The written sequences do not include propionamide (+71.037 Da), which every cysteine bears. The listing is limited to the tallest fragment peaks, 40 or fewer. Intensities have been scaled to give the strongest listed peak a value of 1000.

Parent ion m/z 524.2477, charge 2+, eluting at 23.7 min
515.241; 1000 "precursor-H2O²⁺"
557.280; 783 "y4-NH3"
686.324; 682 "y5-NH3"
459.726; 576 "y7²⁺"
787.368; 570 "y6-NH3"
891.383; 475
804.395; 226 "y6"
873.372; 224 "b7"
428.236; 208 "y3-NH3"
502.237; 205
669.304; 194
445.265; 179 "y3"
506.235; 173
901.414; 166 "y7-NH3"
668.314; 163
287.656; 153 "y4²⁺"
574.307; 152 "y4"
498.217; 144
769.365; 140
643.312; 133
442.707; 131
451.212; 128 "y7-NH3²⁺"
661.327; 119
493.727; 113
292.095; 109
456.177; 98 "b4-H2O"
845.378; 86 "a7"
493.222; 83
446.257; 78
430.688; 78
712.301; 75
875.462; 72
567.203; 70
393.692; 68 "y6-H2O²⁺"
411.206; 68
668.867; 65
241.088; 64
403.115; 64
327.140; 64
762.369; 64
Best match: ENTEENRR
Assignment confidence: 99%
PTMs: none
Elemental formula: C39H66N16O18
Calculated monoisotopic mass: 1046.4741 Da
Precursor error: +6.4 ppm
Matched intensity: 64%
Cleavages seen: 5 of 7
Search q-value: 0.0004
Measured neutral mass: 1046.481 Da
Termini: one end was not made by the enzyme

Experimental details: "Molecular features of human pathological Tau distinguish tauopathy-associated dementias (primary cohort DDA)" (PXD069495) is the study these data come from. The analysed material came from Homo sapiens. Recorded for this sample: material: cerebral cortex; clinical group: Alzheimer disease; extract: sarkosyl-insoluble fraction. Digestion of the proteins employed trypsin. Acquisition was done on timsTOF Pro.